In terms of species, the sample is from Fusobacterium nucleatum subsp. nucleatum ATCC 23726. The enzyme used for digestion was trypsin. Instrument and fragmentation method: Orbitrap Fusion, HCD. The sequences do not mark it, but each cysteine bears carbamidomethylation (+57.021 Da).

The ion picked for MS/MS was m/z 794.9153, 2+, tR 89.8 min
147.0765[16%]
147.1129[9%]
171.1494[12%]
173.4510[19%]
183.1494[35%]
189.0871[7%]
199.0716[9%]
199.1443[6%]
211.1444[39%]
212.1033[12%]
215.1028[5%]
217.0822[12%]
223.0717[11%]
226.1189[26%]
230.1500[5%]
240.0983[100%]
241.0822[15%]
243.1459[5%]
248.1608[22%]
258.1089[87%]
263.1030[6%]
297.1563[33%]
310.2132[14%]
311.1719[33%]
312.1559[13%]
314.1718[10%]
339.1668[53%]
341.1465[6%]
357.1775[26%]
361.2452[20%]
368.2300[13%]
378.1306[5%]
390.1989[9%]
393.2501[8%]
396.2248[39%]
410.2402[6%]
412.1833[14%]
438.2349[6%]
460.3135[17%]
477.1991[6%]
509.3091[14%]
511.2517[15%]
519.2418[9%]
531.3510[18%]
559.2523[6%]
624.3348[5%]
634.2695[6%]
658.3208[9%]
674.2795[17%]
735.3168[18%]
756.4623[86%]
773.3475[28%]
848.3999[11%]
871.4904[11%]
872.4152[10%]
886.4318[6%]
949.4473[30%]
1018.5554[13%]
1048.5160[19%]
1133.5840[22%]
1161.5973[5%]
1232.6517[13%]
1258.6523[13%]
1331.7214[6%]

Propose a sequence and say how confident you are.
EQVVDFDPQAVITK
Confidence: 99%

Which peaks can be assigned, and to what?
147.1129	y1
171.1494	internal-VV-CO
199.1443	internal-VV
215.1028	internal-VD
226.1189	internal-PQ
230.1500	y2-H2O
240.0983	b2-H2O
241.0822	b2-NH3
248.1608	y2
258.1089	b2
263.1030	internal-DF
297.1563	internal-PQA
314.1718	internal-VVD
339.1668	b3-H2O
341.1465	internal-DPQ
357.1775	b3
361.2452	y3
378.1306	internal-DFD
396.2248	internal-PQAV
412.1833	internal-DPQA
438.2349	b4-H2O
460.3135	y4
477.1991	internal-VDFD
509.3091	internal-PQAVI
531.3510	y5
756.4623	y7
871.4904	y8
1018.5554	y9
1133.5840	y10
1232.6517	y11
1331.7214	y12
Probable co-eluting peptide: DTLPLVTITDENEK (2+, m/z 794.41): b2 217.0822, y3 390.1989, y4 519.2418, y5 634.2695, y6 735.3168, y7 848.3999, y8 949.4473, y9 1048.5160, y10 1161.5973, y11 1258.6523